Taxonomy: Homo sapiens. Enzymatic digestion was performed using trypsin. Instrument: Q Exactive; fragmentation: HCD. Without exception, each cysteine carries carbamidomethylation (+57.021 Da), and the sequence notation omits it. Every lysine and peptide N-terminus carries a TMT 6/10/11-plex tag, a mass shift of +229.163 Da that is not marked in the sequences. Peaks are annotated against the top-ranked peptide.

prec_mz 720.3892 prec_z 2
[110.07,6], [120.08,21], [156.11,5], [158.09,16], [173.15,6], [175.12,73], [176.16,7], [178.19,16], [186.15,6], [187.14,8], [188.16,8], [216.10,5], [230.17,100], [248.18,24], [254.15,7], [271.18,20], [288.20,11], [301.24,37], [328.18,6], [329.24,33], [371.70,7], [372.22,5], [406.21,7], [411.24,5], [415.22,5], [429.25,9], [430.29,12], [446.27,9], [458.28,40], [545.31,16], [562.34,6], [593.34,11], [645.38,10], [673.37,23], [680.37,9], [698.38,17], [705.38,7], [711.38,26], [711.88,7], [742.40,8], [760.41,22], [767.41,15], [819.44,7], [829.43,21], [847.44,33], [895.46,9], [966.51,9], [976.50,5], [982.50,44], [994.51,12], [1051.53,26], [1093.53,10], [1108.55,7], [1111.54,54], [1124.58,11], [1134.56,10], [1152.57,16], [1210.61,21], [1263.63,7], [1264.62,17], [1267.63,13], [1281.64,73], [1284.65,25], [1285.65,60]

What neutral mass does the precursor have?
1438.764 Da, the result of (m/z minus 1.00728) times 2.

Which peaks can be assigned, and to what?
175.12	y1 +R
288.20	y2 +L
446.27	y4 +GT
593.34	y5 +F
680.37	y6 +S
767.41	y7 +S
895.46	y8 +Q
982.50	y9 +S
1111.54	y10 +E
329.24	b1 +V
458.28	b2 +E
545.31	b3 +S
673.37	b4 +Q
760.41	b5 +S
847.44	b6 +S
994.51	b7 +F
1051.53	b8 +G
1152.57	b9 +T
158.09	y1-NH3
271.18	y2-NH3
372.22	y3-NH3
429.25	y4-NH3
1093.53	y10-H2O
742.40	b5-H2O
829.43	b6-H2O
976.50	b7-H2O
1134.56	b9-H2O
301.24	a1
430.29	a2
645.38	a4
819.44	a6
966.51	a7
1124.58	a9
711.38	p-H2O++
711.88	p-NH3++
216.10	internal-SQ
120.08	immonium F
230.17	tag ion

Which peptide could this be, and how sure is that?
VESQSSFGTLR
Reliability: 0.99

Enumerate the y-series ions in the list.
y1, y2, y4, y5, y6, y7, y8, y9 and y10.